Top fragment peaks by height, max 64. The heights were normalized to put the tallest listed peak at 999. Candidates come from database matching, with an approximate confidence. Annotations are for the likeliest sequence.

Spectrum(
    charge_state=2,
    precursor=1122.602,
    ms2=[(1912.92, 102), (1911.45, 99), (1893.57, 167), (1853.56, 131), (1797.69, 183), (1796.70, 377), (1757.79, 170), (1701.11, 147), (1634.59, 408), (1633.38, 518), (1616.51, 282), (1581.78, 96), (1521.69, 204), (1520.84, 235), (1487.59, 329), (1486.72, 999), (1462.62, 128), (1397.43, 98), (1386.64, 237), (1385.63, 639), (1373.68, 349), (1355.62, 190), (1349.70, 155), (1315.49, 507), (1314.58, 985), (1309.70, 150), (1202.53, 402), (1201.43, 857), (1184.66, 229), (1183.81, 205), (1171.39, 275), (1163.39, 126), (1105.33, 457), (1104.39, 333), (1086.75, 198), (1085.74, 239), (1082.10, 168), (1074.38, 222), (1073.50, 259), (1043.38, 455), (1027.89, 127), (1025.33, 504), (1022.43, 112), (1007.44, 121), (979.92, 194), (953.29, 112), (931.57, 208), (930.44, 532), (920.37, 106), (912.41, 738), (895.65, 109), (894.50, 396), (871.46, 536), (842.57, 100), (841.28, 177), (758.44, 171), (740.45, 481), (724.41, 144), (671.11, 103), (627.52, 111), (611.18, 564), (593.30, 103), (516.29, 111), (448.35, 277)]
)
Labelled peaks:
448.35: y4
611.18: y5 +Y
724.41: y6 +I
871.46: y7 +F
1073.50: y8 +W(ox)
1201.43: y9 +Q
1314.58: y10 +L
1385.63: y11 +A
1486.72: y12 +T
1757.79: y15 +GTL
758.44: b7
930.44: b9 +TA
1043.38: b10 +L
1171.39: b11 +Q
1373.68: b12 +W(ox)
1520.84: b13 +F
1796.70: b15 +IY
593.30: y5-H2O
1581.78: y13-H2O
740.45: b7-H2O
841.28: b8-H2O
912.41: b9-H2O
1355.62: b12-H2O
516.29: a5
931.57: b9 M+1
1074.38: y8 M+1
1202.53: y9 M+1
1315.49: y10 M+1
1386.64: y11 M+1
1487.59: y12 M+1
1521.69: b13 M+1
1797.69: b15 M+1
Plausible peptides:
  IIM(ox)IGTLTALQW(ox)FIYDSVK	very likely, 90%
Mods: oxidation on M3 and oxidation on W12 | Elemental formula: C106H166N22O29S | Calculated mass: 2243.1912 Da | Matched intensity: 65% | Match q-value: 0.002 | Protein's organism: Homo sapiens | Residues the ladder does not order: I1-I4, G5-L7, D16-K19

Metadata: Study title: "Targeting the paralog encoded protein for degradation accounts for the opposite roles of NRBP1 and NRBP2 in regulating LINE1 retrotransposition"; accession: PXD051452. Organism(s): Homo sapiens. Sample conditions: strain: MCF-7; material: cells; extract: immunoprecipitate, in-gel trypsin digest. Enzyme used for proteolysis: trypsin. Fragment m/z values are accurate only to about 0.5.